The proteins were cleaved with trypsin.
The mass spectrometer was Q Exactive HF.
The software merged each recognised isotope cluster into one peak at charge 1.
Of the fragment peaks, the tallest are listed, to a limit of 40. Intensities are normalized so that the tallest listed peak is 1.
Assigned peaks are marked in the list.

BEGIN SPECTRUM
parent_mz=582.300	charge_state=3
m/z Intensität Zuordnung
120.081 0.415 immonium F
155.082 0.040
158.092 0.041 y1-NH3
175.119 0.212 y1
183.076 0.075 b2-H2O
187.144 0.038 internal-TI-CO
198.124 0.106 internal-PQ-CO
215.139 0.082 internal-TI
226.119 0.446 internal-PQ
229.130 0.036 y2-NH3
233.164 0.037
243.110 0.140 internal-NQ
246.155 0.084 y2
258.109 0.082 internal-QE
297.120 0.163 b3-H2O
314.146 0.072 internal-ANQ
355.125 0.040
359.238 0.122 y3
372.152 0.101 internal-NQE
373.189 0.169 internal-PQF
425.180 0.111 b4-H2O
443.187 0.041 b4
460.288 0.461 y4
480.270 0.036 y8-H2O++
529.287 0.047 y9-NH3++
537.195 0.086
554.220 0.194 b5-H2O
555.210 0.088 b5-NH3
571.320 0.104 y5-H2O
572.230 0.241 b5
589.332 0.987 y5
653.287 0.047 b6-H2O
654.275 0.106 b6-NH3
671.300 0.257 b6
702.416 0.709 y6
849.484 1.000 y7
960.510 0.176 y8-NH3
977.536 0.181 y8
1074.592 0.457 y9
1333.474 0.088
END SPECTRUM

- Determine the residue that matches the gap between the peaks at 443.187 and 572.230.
  It works out to 129.043, which fits glutamate (E) (residue mass 129.043).

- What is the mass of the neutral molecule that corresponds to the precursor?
  The expression (m/z − 1.00728) × 3 evaluates to 1743.878 Da.

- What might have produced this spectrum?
  EANQEVPQFLETIAR - 99%